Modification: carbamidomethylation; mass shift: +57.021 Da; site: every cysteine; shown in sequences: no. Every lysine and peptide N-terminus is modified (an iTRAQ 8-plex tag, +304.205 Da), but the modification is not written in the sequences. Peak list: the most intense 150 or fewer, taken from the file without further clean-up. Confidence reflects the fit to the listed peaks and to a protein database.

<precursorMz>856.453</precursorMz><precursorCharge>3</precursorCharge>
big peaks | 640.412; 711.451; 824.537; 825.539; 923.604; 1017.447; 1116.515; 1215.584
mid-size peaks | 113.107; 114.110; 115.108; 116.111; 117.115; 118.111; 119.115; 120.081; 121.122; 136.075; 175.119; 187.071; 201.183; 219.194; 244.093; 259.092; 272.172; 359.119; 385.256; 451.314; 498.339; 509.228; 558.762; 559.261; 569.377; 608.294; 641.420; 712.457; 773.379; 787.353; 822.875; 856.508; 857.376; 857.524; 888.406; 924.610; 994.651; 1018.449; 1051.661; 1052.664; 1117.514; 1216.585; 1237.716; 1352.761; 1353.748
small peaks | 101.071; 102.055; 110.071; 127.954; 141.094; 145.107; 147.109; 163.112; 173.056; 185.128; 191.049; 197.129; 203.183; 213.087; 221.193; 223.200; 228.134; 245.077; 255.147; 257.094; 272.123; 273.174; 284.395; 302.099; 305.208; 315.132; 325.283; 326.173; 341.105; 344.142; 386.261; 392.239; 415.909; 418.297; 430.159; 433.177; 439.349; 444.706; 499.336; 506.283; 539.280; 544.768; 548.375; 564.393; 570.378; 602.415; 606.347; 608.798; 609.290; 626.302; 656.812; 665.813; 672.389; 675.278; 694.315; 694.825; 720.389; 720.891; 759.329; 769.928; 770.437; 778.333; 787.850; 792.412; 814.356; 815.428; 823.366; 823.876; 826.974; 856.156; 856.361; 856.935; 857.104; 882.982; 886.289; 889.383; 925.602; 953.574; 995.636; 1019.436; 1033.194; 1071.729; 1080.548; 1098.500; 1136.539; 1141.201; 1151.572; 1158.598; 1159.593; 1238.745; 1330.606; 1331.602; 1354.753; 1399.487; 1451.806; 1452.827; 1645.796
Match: SM(+15.99)SFDEVVDGEGAVLAAALLPR
Chance of being right: 0.99
Calculated mass: 2566.3256 Da
Share of listed intensity explained: 63%
Backbone bonds with an ion: 19 of 21
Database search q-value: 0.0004
Neutral mass: 2566.337 Da
What each peak is: 102.055 is Imm-E | 113.107 is reporter | 114.110 is reporter | 115.108 is reporter | 116.111 is reporter | 117.115 is reporter | 118.111 is reporter | 119.115 is reporter | 121.122 is reporter | 173.056 is internal DG | 175.119 is y1 | 185.128 is internal LA | 187.071 is internal GE | 228.134 is internal GAV | 244.093 is internal GEG | 245.077 is internal DE | 255.147 is y2-NH3 | 272.123 is internal VDG | 272.172 is y2 | 273.174 is y2 isotope | 302.099 is internal DGE | 315.132 is internal GEGA | 344.142 is internal DEV | 359.119 is internal DGEG | 385.256 is y3 | 386.261 is y3 isotope | 392.239 is b1 | 498.339 is y4 | 539.280 is b2 | 569.377 is y5 | 570.378 is y5 isotope | 608.294 is b3-H2O | 640.412 is y6 | 641.420 is y6 isotope | 711.451 is y7 | 712.457 is y7 isotope | 773.379 is b4 | 824.537 is y8 | 825.539 is y8 isotope | 888.406 is b5 | 923.604 is y9 | 924.610 is y9 isotope | 994.651 is y10 | 1017.447 is b6 | 1018.449 is b6 isotope | 1051.661 is y11 | 1052.664 is y11 isotope | 1098.500 is b7-H2O | 1116.515 is b7 | 1117.514 is b7 isotope | 1215.584 is b8 | 1216.585 is b8 isotope | 1237.716 is y13 | 1330.606 is b9 | 1331.602 is b9 isotope | 1352.761 is y14 | 1451.806 is y15

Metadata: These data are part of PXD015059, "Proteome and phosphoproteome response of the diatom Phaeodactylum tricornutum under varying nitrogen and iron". The sample was prepared from Phaeodactylum tricornutum. The sample: material: cells. Proteins were subjected to digestion with trypsin. Acquisition was done on LTQ Orbitrap Velos.